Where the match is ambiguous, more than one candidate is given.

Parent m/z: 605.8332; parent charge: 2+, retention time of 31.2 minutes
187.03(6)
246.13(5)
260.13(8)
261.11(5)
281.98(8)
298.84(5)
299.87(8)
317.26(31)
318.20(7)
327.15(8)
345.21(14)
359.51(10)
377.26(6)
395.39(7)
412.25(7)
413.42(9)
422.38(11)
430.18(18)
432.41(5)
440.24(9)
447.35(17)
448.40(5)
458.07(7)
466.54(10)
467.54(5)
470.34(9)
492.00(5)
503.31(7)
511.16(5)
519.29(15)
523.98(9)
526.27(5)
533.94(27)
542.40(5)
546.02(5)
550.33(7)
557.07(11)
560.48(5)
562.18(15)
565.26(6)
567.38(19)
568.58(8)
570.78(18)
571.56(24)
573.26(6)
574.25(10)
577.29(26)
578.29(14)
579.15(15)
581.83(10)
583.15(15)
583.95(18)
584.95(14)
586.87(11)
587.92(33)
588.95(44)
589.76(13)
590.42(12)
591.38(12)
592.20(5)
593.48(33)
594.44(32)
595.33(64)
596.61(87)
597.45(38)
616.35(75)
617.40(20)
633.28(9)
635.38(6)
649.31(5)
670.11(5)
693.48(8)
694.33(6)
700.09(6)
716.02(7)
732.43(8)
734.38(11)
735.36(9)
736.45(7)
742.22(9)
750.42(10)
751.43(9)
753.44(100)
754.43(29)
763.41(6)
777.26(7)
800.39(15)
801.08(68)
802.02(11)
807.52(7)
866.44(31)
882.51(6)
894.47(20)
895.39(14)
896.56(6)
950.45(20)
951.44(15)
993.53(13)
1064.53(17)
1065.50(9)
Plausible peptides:
1. GSSLLHPSDVAK (70%)
2. GSSLIHPSDVAK (25%)
The sequence fits with Ile and with Leu.
Precursor neutral mass: 1209.652 Da
Annotated peaks (top candidate):
m/z 317.26: y3
m/z 327.15: b4-H2O
m/z 345.21: b4
m/z 377.26: y7++
m/z 432.41: y4
m/z 440.24: b5-H2O
m/z 519.29: y5
m/z 533.94: y10++
m/z 567.38: a6
m/z 577.29: b6-H2O or y11++
m/z 595.33: b6
m/z 596.61: parent-H2O++
m/z 616.35: y6
m/z 617.40: y6 isotope
m/z 753.44: y7
m/z 754.43: y7 isotope
m/z 866.44: y8
m/z 894.47: b9
m/z 895.39: b9 isotope
m/z 993.53: b10
m/z 1064.53: b11
m/z 1065.50: b11 isotope

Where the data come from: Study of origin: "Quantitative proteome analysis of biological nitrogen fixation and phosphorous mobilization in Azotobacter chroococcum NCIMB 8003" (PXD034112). Conditions of this sample: organism: Azotobacter chroococcum; strain: NCIMB 8003; material: cells. Digestion protease: trypsin. The instrument in this experiment was Orbitrap Fusion; ions were fragmented by CID. Fragment m/z values are accurate only to about 0.5.